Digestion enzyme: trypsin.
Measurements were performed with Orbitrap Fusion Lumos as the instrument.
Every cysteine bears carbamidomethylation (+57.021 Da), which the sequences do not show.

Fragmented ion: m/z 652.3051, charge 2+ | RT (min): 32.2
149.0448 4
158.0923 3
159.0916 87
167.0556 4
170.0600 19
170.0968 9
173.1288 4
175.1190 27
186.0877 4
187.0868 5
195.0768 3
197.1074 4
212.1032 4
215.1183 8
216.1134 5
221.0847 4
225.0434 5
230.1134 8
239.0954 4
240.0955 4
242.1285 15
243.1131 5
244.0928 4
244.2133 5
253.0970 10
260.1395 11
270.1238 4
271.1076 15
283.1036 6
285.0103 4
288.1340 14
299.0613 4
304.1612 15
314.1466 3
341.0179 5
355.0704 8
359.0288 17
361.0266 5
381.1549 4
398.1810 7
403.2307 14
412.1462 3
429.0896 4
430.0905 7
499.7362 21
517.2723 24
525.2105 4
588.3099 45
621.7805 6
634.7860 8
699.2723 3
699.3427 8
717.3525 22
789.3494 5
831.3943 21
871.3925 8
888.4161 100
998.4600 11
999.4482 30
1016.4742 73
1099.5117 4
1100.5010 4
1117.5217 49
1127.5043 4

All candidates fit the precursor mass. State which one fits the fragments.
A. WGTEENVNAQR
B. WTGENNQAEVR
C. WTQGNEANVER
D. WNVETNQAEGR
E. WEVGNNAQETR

C: WTQGNEANVER. Tally of matched b and y ions: 2 for A, 5 for B, 11 for C, 2 for D and 2 for E.

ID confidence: 99%
Assignments:
- 175.12: y1
- 304.16: y2
- 403.23: y3
- 517.27: y4
- 588.31: y5
- 717.35: y6
- 831.39: y7
- 888.42: y8
- 1016.47: y9
- 1117.52: y10
- 288.13: b2
- 158.09: y1-NH3
- 699.34: y6-H2O
- 871.39: y8-NH3
- 998.46: y9-H2O
- 999.45: y9-NH3
- 499.74: y9-H2O(2+)
- 1099.51: y10-H2O
- 1100.50: y10-NH3
- 270.12: b2-H2O
- 398.18: b3-H2O
- 699.27: b6-NH3
- 260.14: a2
- 186.09: int QG
- 212.10: int TQ-H2O
- 230.11: int TQ
- 244.09: int NE
- 159.09: W immonium